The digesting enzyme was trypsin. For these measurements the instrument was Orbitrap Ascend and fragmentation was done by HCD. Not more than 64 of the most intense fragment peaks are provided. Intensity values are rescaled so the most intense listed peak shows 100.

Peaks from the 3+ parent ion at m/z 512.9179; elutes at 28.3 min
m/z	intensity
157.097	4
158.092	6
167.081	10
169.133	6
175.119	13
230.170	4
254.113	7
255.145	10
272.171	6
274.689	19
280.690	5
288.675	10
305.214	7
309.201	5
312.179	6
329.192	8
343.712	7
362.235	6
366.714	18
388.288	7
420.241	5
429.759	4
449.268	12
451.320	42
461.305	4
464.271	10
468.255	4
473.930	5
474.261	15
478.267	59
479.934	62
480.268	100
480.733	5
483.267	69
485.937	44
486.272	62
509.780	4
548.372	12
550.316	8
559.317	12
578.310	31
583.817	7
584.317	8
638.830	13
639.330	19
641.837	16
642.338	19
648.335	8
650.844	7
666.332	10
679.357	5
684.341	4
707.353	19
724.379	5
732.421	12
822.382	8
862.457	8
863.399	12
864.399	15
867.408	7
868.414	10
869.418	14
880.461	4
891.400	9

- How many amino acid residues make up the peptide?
  The peptide has 8 residues.

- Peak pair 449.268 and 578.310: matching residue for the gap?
  Difference 129.042, in line with glutamate (E) (residue mass 129.043).

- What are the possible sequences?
  (tmtpro)-GSEEDS(ph)PK(tmtpro) (99%)

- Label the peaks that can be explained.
  274.69 is y2 2+ | 305.21 is intact tag | 309.20 is y3-H3PO4 2+ | 362.24 is b1 | 366.71 is y4-H3PO4 2+ | 449.27 is b2 | 451.32 is y1 | 548.37 is y2 | 550.32 is a3 | 578.31 is b3 | 679.36 is a4 | 707.35 is b4 | 732.42 is y4-H3PO4 | 822.38 is b5 | 891.40 is b6-H3PO4

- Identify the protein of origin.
  17S U2 SnRNP complex component HTATSF1 (HTATSF1, O43719), residues 493 to 500.

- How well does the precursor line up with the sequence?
  The expected m/z is 512.9195, making the error -3.1 ppm.

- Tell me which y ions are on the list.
  y1 and y2.